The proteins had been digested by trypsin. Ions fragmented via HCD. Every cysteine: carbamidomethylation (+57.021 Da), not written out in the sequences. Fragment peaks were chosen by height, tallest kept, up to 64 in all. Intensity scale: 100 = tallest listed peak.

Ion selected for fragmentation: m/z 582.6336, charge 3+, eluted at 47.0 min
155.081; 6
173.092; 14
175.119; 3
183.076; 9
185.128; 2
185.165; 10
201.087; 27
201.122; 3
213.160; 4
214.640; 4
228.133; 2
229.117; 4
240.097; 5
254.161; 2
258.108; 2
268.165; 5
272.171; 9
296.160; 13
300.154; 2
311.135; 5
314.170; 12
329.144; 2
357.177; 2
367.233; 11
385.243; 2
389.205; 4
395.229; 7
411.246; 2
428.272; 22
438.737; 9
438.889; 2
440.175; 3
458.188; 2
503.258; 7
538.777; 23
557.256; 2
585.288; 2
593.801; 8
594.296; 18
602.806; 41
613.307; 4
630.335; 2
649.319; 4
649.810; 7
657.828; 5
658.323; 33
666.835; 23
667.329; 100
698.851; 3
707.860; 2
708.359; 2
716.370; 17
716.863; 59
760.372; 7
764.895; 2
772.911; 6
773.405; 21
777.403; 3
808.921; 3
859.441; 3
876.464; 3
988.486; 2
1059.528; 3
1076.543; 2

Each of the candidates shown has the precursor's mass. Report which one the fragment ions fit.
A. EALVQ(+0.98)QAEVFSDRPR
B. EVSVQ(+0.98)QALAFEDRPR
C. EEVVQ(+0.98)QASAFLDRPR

A

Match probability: 0.95
Matched peaks:
175.12  y1
272.17  y2
428.27  y3
214.64  y3(2+)
630.34  y5
777.40  y6
389.21  y6(2+)
876.46  y7
438.74  y7(2+)
503.26  y8(2+)
1076.54  y9
538.78  y9(2+)
602.81  y10(2+)
667.33  y11(2+)
716.86  y12(2+)
773.41  y13(2+)
808.92  y14(2+)
201.09  b2
314.17  b3
254.16  y2-H2O
411.25  y3-NH3
613.31  y5-NH3
760.37  y6-NH3
859.44  y7-NH3
988.49  y8-NH3
1059.53  y9-NH3
593.80  y10-H2O(2+)
594.30  y10-NH3(2+)
658.32  y11-H2O(2+)
707.86  y12-H2O(2+)
764.90  y13-NH3(2+)
183.08  b2-H2O
296.16  b3-H2O
395.23  b4-H2O
173.09  a2
185.13  internal AL
185.17  internal LV-CO
201.12  internal VQ(+0.98)-CO
213.16  internal LV
229.12  internal VQ(+0.98)
258.11  internal Q(+0.98)Q
300.15  internal AEV
329.14  internal Q(+0.98)QA
357.18  internal VQ(+0.98)Q
458.19  internal Q(+0.98)QAE
708.36  y12-H2O(2+) iso1